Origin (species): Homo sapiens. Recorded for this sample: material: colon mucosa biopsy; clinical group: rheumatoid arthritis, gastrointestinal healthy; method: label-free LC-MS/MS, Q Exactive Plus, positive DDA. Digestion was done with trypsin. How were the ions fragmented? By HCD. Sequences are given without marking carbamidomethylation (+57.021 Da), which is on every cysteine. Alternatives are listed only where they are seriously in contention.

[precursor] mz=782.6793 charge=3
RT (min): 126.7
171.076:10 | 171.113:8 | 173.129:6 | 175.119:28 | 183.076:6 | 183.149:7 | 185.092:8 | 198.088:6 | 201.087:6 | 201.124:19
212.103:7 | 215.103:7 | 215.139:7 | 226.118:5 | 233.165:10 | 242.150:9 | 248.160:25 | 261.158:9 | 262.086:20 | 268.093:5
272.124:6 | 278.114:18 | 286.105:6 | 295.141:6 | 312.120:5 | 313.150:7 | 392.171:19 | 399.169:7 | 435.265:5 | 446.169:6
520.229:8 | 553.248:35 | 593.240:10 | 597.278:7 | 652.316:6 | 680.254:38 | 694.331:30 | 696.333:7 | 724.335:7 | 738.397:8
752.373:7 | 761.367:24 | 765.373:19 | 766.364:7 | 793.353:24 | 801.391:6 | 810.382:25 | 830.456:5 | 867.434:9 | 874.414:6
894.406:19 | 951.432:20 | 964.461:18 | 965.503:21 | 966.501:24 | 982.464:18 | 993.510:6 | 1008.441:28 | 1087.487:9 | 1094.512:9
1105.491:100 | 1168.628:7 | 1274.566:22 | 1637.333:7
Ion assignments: 175.119 y1 +R | 392.171 y3 +CG | 520.229 y4 +Q | 680.254 y5 +C | 793.353 y6 +L | 894.406 y7 +T | 1008.441 y9 +GG | 1105.491 y10 +P | 553.248 y10(2+) | 262.086 b2 +TC | 724.335 b6 | 1087.487 y10-18 | 446.169 b4-18 | 593.240 b5-18 | 212.103 int(PGG) | 215.103 int(VD) | 215.139 int(TL) | 233.165 int(FI-28) | 261.158 int(FI) | 313.150 int(PGGT)
Sequences that fit: {"TCTTFIVDSTDPGGTLCQCGR": 0.99}
Modifications: only the fixed ones
Monoisotopic mass: 2345.0086 Da
Precursor error: +3.2 ppm
Share of listed intensity explained: 45%
Neutral mass: 2345.016 Da